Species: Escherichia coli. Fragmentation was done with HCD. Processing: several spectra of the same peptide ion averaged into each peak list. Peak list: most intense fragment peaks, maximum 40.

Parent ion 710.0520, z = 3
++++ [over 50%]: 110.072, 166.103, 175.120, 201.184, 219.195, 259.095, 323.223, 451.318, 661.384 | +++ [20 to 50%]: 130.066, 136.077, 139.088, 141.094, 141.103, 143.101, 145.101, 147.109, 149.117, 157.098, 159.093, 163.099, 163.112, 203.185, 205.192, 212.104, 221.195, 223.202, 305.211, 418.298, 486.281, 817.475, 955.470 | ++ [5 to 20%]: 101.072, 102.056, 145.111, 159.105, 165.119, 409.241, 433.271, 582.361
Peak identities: 451.318 -> y1; 582.361 -> y2; 955.470 -> y5; 433.271 -> b2; 661.384 -> b4; 817.475 -> b6; 102.056 -> immonium E; 305.211 -> intact tag
Candidate peptides:
#1 (itraq8)-GALDVGATAIN(deam)EEMK(itraq8) | very likely, 90%
Modifications: an iTRAQ 8-plex tag on the N-terminus, deamidation on N11 and an iTRAQ 8-plex tag on K15; Calculated monoisotopic mass: 2127.1343 Da; Bond coverage: 6 of 14; Taxon: Escherichia coli